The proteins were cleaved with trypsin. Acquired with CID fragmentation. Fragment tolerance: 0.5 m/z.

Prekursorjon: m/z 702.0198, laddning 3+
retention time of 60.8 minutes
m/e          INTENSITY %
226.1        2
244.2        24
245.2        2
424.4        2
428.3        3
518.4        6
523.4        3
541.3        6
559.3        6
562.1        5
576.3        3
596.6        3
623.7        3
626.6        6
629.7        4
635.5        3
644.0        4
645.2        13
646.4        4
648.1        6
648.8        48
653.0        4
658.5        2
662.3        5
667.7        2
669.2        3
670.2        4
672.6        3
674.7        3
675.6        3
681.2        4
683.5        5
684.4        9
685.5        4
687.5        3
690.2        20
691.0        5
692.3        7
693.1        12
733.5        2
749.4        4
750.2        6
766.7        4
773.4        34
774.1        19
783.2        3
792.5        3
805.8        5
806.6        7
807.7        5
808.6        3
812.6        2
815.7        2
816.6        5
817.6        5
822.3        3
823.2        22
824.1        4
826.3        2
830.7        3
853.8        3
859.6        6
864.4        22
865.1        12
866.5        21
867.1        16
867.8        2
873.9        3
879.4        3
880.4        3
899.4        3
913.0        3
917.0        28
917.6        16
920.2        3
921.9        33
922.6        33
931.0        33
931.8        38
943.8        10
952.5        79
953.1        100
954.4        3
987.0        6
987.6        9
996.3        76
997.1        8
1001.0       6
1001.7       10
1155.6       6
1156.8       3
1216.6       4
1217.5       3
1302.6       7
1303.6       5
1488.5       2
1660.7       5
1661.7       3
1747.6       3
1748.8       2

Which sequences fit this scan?
ISATSVFFESM[Oxidation]PYRIDPK
Confidence in the match: 99%

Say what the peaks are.
y2-H2O at 226.1, y2 at 244.2, b6-H2O at 541.3, b6 at 559.3, y9 2+ at 562.1, y10 2+ at 626.6, y12 2+ at 773.4, y13 2+ at 823.2, b15-H2O 2+ at 864.4, y14 2+ at 866.5, y15 2+ at 917.0, b16-H2O 2+ at 921.9, b16 2+ at 931.0, y16-H2O 2+ or y16-NH3 2+ at 943.8, y16 2+ at 952.5, y17 2+ at 996.3, b11 at 1216.6, b11 13C at 1217.5

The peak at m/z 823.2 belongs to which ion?
m/z 823.2 is labelled y13 2+, which refers to the last 13 residues (VFFESMPYRIDPK), charge 2+.

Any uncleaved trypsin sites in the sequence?
After R14; 1 in total.

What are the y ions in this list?
y2, y9, y10, y12, y13, y14, y15, y16 and y17.

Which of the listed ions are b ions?
b6, b11 and b16.